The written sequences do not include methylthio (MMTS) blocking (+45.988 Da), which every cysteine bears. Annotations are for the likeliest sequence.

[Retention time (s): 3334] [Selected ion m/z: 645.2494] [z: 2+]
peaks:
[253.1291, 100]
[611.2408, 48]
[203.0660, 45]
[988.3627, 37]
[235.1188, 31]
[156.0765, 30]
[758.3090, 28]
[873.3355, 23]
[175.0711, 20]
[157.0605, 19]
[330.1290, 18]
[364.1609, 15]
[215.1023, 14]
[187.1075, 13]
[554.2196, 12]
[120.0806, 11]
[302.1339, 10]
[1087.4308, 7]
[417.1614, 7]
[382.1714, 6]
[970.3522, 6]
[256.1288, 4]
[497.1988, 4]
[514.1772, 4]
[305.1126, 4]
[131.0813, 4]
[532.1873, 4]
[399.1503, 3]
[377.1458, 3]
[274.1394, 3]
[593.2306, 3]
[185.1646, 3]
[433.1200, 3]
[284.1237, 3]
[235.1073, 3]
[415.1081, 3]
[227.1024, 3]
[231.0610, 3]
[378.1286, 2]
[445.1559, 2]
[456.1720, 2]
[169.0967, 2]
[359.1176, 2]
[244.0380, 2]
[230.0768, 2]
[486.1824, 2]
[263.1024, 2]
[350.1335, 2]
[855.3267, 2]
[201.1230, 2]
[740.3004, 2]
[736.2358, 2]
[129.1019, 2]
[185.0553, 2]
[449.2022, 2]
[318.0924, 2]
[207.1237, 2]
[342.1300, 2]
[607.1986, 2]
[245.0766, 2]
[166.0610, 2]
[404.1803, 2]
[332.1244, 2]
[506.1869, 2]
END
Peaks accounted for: imm F (120.0806) | y1+ (156.0765) | a2+ (175.0711) | b2-H2O+ (185.0553) | internal DV-CO (187.1075) | b2+ (203.0660) | internal DV (215.1023) | internal EP (227.1024) | internal GGD (230.0768) | internal DD (231.0610) | internal DF-CO (235.1073) | y2-H2O+ (235.1188) | internal DE (245.0766) | y2+ (253.1291) | internal DF (263.1024) | a3+ (274.1394) | b3-H2O+ (284.1237) | b3+ (302.1339) | internal DVD (330.1290) | internal DEP (342.1300) | internal GGDE (359.1176) | y3-H2O+ (364.1609) | internal DFGG (377.1458) | internal DDF (378.1286) | y3+ (382.1714) | b4-H2O+ (399.1503) | b4+ (417.1614) | internal DVDD (445.1559) | y4+ (497.1988) | b5-H2O+ (514.1772) | b5+ (532.1873) | y5+ (554.2196) | y6-H2O+ (593.2306) | y6+ (611.2408) | y7-H2O+ (740.3004) | y7+ (758.3090) | y8-H2O+ (855.3267) | y8+ (873.3355) | y9-H2O+ (970.3522) | y9+ (988.3627) | y10+ (1087.4308)
Candidates, best first:
- SDVDDFGGDEPH: very strong
Mods: none | Elemental formula: C53H72N14O24 | Mass error: -0.1 ppm | Backbone bonds with an ion: 10 of 11 | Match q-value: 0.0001 | Precursor neutral mass: 1288.484 Da | Stretches of unproven order: S1-D2

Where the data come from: The sample was sourced from Marchantia polymorpha. Protease for the digest: trypsin. The spectra come from Orbitrap Exploris 480, and fragmentation was by HCD.